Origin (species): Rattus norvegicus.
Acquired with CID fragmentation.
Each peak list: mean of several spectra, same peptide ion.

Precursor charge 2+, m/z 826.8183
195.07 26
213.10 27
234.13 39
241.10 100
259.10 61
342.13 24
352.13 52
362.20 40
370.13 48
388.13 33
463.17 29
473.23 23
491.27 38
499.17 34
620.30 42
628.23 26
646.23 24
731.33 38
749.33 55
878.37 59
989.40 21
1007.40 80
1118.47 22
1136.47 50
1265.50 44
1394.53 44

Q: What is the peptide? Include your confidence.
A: EEEEEEEEEEGASK [99%]

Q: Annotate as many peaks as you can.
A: 362.20 y4 | 620.30 y6 | 749.33 y7 | 878.37 y8 | 1007.40 y9 | 1136.47 y10 | 1265.50 y11 | 1394.53 y12 | 259.10 b2 | 388.13 b3 | 646.23 b5 | 473.23 y5-H2O | 731.33 y7-H2O | 989.40 y9-H2O | 1118.47 y10-H2O | 370.13 b3-H2O | 499.17 b4-H2O | 628.23 b5-H2O

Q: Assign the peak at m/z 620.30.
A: m/z 620.30 is assigned as y6, that is, the last 6 residues (EEGASK), charge 1+.

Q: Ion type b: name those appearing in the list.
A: b2, b3 and b5.

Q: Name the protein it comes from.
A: Alpha-internexin (Ina, P23565), residues 449 to 462.

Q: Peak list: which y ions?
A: y4, y6, y7, y8, y9, y10, y11 and y12.